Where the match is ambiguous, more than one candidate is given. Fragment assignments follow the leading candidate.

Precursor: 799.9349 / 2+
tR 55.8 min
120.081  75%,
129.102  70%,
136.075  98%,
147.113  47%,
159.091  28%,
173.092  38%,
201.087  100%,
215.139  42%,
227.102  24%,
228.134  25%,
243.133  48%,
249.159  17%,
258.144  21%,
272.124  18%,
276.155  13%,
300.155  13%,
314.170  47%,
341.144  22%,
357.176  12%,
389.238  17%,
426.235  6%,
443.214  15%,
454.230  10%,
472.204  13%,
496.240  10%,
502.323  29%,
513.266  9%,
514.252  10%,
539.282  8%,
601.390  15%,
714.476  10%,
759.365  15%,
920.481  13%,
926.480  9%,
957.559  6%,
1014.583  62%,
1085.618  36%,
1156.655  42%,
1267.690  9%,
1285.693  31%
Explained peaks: 147.113 y1+ +K, 276.155 y2+ +E, 389.238 y3+ +L, 502.323 y4+ +L, 601.390 y5+ +V, 714.476 y6+ +L, 957.559 y8+ +NE, 1014.583 y9+ +G, 1085.618 y10+ +A, 1156.655 y11+ +A, 1285.693 y12+ +E, 201.087 b2+ +AE, 314.170 b3+ +I, 443.214 b4+ +E, 514.252 b5+ +A, 129.102 y1-H2O+, 258.144 y2-H2O+, 1267.690 y12-H2O+, 496.240 b5-H2O+, 173.092 a2+, 215.139 EI-CO internal, 243.133 EI internal, 272.124 EAA internal, 357.176 NEL internal
Candidate sequences:
* AEIEAAGNELVLLEK (confidence 0.99)
PTMs: none
Chemical formula: C70H119N17O25
Explained intensity: 66%
Backbone bonds with an ion: 12 of 14
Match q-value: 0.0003
Order taken from the database: A1-E2, N8-E9

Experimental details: Digestion of the proteins employed trypsin. The instrument was Q Exactive HF.